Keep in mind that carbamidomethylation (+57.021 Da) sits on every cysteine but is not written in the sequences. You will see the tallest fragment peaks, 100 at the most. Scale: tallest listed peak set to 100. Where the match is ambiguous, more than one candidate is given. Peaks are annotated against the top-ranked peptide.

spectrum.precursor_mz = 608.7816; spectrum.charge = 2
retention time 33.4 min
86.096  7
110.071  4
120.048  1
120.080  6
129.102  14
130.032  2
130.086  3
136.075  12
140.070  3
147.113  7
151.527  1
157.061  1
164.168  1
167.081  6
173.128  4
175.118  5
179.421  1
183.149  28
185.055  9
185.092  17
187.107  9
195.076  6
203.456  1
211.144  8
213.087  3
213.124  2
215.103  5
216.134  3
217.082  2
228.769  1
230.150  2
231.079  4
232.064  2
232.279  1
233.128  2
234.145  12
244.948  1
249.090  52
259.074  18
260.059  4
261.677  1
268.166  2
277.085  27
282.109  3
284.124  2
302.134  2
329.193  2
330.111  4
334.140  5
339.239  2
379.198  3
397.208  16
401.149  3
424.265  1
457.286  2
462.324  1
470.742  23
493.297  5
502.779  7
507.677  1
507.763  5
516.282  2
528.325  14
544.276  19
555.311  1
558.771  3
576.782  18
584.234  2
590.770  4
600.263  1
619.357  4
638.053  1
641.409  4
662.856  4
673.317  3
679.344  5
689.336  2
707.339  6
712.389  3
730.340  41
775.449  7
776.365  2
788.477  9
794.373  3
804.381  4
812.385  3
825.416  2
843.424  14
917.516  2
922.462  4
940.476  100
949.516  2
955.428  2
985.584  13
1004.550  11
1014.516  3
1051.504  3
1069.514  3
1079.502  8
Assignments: y8 = 940.476; a2 = 249.090; y6 = 730.340; internal PI-28 = 183.149; b2 = 277.085; y8^2 = 470.742; y4 = 544.276; b2-18 = 259.074; prec-64^2 = 576.782; y3 = 397.208; y7 = 843.424; y1-18 = 129.102; y2 = 234.145; imm Y = 136.075; internal PI = 211.144; y1 = 147.113; imm L/I = 86.096; internal PIGEFY = 707.339; imm F = 120.080; internal GEF = 334.140; y8-18 = 922.462; y5 = 673.317; y1-17 = 130.086; y2-18 = 216.134; y3-18 = 379.198; b2-64 = 213.087; y9-18 = 1051.504; y9 = 1069.514; y7-18 = 825.416; internal PIG = 268.166; prec-17^2 = 600.263; a1 = 120.048
Peptide matches:
1. M(ox)EPIGEFYSK [99%]
Modifications: oxidation on M1; Formula: C55H81N11O18S; Monoisotopic mass: 1215.5482 Da; Share of listed intensity explained: 65%; Bonds covered: 9 of 9; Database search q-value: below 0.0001; Residues whose order the peaks leave open: none

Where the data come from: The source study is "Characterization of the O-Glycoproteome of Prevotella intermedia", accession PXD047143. Taxon: Prevotella intermedia ATCC 25611 = DSM 20706. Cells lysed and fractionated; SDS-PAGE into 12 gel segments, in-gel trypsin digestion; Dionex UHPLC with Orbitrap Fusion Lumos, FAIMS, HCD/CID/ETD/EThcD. The proteins had been digested by trypsin. Source instrument: Orbitrap Fusion Lumos.